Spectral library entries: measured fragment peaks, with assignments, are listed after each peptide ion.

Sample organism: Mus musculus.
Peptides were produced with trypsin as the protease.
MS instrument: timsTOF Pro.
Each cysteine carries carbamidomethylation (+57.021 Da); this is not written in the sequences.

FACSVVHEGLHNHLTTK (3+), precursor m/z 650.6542
1572.8213,999
1386.7261,438
1287.6500,111 y_11 M+1
1286.6565,105 y_11
1151.6080,113
1020.5529,289 y_9
1004.5416,112
987.4223,190 b_9
973.4696,103
932.4078,117
903.4213,112
902.4476,373 b_16^2+
893.9326,126 b_16-17^2+
866.9281,821
866.4264,250 y_15^2+
858.4174,336
857.4269,172 y_15-18^2+
823.4366,163
811.8905,212
797.3719,112
786.9356,112
786.4133,472 y_14^2+
786.3668,114
776.8682,110
775.3731,109
770.8660,137
744.8447,209 b_13^2+
734.8455,139
731.3522,321
729.3631,139
727.8469,118
719.8530,110
714.3912,211
713.8624,131
712.2957,134
698.2719,151
693.8881,145
693.3685,230 y_12^2+
692.5162,137
689.3206,147
688.3201,145
673.3337,130
671.3034,145
666.8434,142
646.8024,150
645.3229,168
645.1887,120
644.9772,151 precursor-17^3+
644.3419,105
643.8214,127 y_11^2+
612.9678,146
612.7896,112
592.8755,110
572.2755,162
563.2534,201
547.2637,126
499.6124,111
466.2140,141
423.2363,143 internal SVVH
403.1594,107
380.1400,116
349.2103,149 y_3
330.1396,131
187.1450,149
Conf.: 99%

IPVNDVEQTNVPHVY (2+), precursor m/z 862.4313
3451.3472,21
2588.9749,29
1725.9728,26
1723.8623,999 precursor
1610.7877,94 y_14
1513.7129,17 y_13
1443.7268,52 b_13
1417.6381,11
1209.6318,11
1209.6000,32 b_11
1120.5444,14
1111.5461,14
1086.5012,12 y_9
1083.0359,10
983.4765,16
958.4698,26
957.4847,12 y_8
937.4645,10
916.9546,14
896.4384,15
864.4153,20
854.4134,38 precursor-17^2+ M+1
853.9073,22 precursor-17^2+
829.4009,12
810.4410,11
807.3729,18
797.3781,18 y_14-17^2+
776.3711,11
772.9010,26
772.8656,11
771.9031,20 b_14^2+
771.8837,21
757.3643,28 y_13^2+
716.3538,19
707.3700,20
705.3224,11
682.8536,13
638.3483,18 b_6
614.3322,48 y_5
607.2519,13
515.2609,78 y_4
458.1680,13
424.2637,11 b_4
391.1921,11
334.1860,13 internal VPH
269.8589,11
Conf.: 99%